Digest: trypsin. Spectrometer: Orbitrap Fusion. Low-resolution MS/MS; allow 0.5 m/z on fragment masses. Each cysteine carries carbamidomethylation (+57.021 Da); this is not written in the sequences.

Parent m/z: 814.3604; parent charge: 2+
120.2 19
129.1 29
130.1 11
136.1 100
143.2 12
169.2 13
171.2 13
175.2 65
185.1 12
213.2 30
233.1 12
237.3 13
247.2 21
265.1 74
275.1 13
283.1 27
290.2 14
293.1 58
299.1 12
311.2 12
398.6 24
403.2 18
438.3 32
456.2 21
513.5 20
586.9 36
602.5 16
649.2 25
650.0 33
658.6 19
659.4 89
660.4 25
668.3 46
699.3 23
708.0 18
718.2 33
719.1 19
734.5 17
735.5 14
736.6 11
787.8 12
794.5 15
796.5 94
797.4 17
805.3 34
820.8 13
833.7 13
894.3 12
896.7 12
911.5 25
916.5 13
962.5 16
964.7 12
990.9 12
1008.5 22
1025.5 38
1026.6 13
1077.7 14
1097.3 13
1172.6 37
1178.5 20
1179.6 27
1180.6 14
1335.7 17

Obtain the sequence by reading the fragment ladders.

In neutral form, the 2+ precursor at m/z 814.3604 has a mass of 1626.706 Da.

y series, read from the C-terminus, starting from water plus a proton (19.018):
y1 175.2: +156.2 = R
y2 290.2: +115.0 = D
y3 403.2: +113.0 = L/I
y? 659.4: +256.2 = perhaps K/Q + K/Q
y? 796.5: +137.1 = H
y? 911.5: +115.0 = D
y? 1025.5: +114.0 = N
y? 1172.6: +147.1 = F
y? 1335.7: +163.1 = Y
The last y ion falls 292.0 short of MH+, which corresponds to tentatively E + Y, order unknown

b series, N-terminal end first, starting from the mass of a proton (1.007):
b2 293.1: +292.1 = tentatively E + Y, order unknown
b3 456.2: +163.1 = Y

The steps fix [292.1 Da]YFNDH[256.2 Da]LDR, where a mass stands for residues that they leave open. L is written for L/I.

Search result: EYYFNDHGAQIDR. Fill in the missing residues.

EY accounts for the 292.1 gap (calc. 292.106).
GAQ accounts for the 256.2 gap (calc. 256.117).
The peptide's calculated mass is 1626.706 Da.

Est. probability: 99%
What each peak is:
136.1,imm. Y
796.5,y_7
659.4,y_6
265.1,a_2
175.2,y_1
293.1,b_2
668.3,y_11^2+
1025.5,y_9
1172.6,y_10
586.9,y_10^2+
805.3,precursor-18^2+
660.4,y_6 isotope
911.5,y_8
699.3,b_5-18
1008.5,y_9-17 or b_8-18
456.2,b_3
513.5,y_9^2+
120.2,imm. F
403.2,y_3
797.4,y_7 isotope
1335.7,y_11
290.2,y_2
275.1,b_2-18
1026.6,y_9 isotope